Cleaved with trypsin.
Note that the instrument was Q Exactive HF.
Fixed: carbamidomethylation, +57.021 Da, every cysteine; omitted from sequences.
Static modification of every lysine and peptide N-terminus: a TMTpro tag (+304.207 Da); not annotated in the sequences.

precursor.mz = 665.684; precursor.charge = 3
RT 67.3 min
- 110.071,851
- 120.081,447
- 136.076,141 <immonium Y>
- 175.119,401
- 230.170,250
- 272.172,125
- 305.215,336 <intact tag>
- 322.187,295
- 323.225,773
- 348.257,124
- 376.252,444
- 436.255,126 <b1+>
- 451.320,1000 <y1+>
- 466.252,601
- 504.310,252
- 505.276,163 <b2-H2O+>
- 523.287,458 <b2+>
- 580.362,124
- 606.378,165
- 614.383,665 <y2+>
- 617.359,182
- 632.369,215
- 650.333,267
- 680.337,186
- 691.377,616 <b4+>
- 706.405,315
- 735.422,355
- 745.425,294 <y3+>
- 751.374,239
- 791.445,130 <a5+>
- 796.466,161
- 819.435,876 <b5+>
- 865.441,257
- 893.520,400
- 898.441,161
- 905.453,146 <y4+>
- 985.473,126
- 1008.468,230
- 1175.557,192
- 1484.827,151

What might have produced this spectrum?
MSPAQLGTCMYK
Confidence: 99%
Other contenders: none

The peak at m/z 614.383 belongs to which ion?
That peak, m/z 614.383, is y2+: the last 2 residues (YK), charge 1+.